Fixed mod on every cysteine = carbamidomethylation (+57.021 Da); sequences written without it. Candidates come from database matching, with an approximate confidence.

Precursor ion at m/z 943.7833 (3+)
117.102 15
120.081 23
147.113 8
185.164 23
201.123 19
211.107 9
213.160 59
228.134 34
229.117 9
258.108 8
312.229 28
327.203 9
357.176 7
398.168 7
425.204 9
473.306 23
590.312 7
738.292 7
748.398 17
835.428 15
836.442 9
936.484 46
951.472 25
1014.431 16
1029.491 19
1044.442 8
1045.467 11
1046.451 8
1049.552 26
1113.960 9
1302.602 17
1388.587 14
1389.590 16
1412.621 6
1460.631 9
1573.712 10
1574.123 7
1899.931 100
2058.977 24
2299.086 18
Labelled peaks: immonium F (120.081) | y1 (147.113) | b2-NH3 (211.107) | b2 (228.134) | int. QE (258.108) | int. PTK (327.203) | b3 (357.176) | y4 (473.306) | int. PEGCFF (738.292) | y7 (748.398) | y8 (835.428) | y9 (936.484) | y19++ (1029.491) | y10 (1049.552) | y17 (1899.931)
Putative peptide: VQEGTQEGTPEGCFFLLTSGSMPTKK, 90%
Formula: C122H193N31O42S2; Calculated monoisotopic mass: 2828.3361 Da; Precursor error: -2.8 ppm; Bonds covered: 10 of 25; Protein: Citrate synthase (Cs2, Q95TZ4); Precursor neutral mass: 2828.328 Da; Residues the ladder does not order: V1-Q2, G4-E7, G8-T9, P10-L16, G20-M22, P23-K25

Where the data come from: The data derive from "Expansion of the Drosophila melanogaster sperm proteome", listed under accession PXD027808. Sampled organism(s): Drosophila melanogaster. Proteins were cut into peptides with trypsin. The instrument in this experiment was Q Exactive.